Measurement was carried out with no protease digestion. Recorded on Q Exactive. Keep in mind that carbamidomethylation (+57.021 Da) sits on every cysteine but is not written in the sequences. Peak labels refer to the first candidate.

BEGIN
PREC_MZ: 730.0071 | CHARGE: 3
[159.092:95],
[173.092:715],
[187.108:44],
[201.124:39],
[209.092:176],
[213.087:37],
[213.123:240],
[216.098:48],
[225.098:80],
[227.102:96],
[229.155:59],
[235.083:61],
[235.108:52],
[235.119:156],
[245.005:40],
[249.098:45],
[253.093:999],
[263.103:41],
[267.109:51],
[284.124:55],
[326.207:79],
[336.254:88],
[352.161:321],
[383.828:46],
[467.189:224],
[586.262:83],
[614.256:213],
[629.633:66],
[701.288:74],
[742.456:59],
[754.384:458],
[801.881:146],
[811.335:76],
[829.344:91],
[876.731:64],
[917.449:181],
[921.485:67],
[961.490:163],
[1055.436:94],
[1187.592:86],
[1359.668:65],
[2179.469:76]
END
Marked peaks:
173.092 → y2+
201.124 → internal TV
209.092 → internal PE-H2O
216.098 → internal SQ
225.098 → a2+
227.102 → internal PE
235.083 → b2-H2O+
235.108 → internal FS
235.119 → internal PH
249.098 → internal HE-H2O
253.093 → b2+
263.103 → internal DF
267.109 → internal HE
284.124 → y3-H2O+
352.161 → b3+
467.189 → b4+
586.262 → y5+
614.256 → b5+
701.288 → b6+
801.881 → b14++
811.335 → b7-H2O+
829.344 → b7+
1055.436 → b9+
1359.668 → y12+
Match: DHVDFSQPEPHTVLFHEPG (99%)
Chemical formula: C99H138N26O31
Theoretical neutral mass: 2187.0021 Da
Error: -1.2 ppm
Matched intensity: 67%
Bond coverage: 9 of 18
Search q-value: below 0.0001
From protein: Semaphorin-7A (Sema7a, Q9QUR8)
Location: 62-80
Measured neutral mass: 2186.999 Da
Order not shown by the fragments: D1-H2, P8-E9, P10-L14, F15-E17, P18-G19